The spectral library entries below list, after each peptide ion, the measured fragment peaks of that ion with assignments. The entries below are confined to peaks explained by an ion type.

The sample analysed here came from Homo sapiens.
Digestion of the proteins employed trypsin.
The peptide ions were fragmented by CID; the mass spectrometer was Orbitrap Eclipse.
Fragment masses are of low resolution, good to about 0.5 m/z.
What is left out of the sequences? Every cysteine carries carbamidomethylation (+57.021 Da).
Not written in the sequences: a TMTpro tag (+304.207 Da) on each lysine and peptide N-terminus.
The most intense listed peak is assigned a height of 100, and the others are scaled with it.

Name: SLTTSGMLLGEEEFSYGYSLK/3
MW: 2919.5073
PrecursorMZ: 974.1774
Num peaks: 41
451.31 78 y1
452.32 14 y1 iso1
505.36 15 b2
564.45 46 y2
565.46 11 y2 iso1
633.48 16 b10^2 or y3-H2O
651.44 94 y3
652.50 27 y3 iso1
698.05 18 b11^2
707.47 11 b4
762.59 24 b12^2
814.54 40 y4
815.54 15 y4 iso1
827.23 59 b13^2
853.61 14 y5-H2O
871.56 100 y5
872.55 38 y5 iso1
900.65 75 b14^2
935.13 28 b15-H2O^2
944.21 50 b15^2
982.61 17 b7
1016.66 78 b16-H2O^2
1025.80 10 b16^2
1034.64 35 y6
1045.22 17 b17-H2O^2
1054.19 80 b17^2
1095.64 38 b8
1096.67 16 b8 iso1
1121.67 36 y7
1122.61 15 y7 iso1
1126.80 17 b18-H2O^2
1135.75 97 b18^2
1170.29 21 b19-H2O^2
1179.36 43 b19^2
1208.73 87 b9 or y19^2
1226.88 74 b20-H2O^2
1235.76 13 b20^2
1394.82 19 b11
1395.79 12 b11 iso1
1652.81 10 b13
1799.95 11 b14
Certainty: high